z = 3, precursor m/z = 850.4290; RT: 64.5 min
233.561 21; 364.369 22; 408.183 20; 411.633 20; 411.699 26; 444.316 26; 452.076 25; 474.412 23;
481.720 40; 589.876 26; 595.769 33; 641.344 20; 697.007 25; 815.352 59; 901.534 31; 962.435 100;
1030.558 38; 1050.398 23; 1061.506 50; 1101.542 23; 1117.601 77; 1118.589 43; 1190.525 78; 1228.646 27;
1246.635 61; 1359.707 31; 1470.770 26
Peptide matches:
1. EGRQSGEAFVELESEDDVKLALK (prob. 90%)
Modifications: none
Molecular formula: C109H177N29O41
Calculated monoisotopic mass: 2548.2657 Da
Error: -0.2 ppm
Backbone bonds with an ion: 9 of 22
Protein's organism: Mus musculus
Measured neutral mass: 2548.265 Da
Order taken from the database: E1-A8, D16-K19, L20-K23
Matched peaks:
m/z 444.316: y4+
m/z 901.534: y8+
m/z 1030.558: y9+
m/z 1117.601: y10+
m/z 1246.635: y11+
m/z 1359.707: y12+
m/z 815.352: b8+
m/z 408.183: b8++
m/z 962.435: b9+
m/z 481.720: b9++
m/z 1061.506: b10+
m/z 1190.525: b11+
m/z 595.769: b11++
m/z 1228.646: y11-H2O+
m/z 1470.770: y13-H2O+

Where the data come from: The sample derives from Mus musculus. Sample details: strain: NRAS-mutated mouse melanoma cells; material: cultured melanoma cells; medium: HAM F-12 with 10% fetal bovine serum; extract: anti-ARAF immunoprecipitation, on-bead tryptic digest. The protease used was trypsin. The spectra come from Q Exactive HF-X, and fragmentation was by HCD.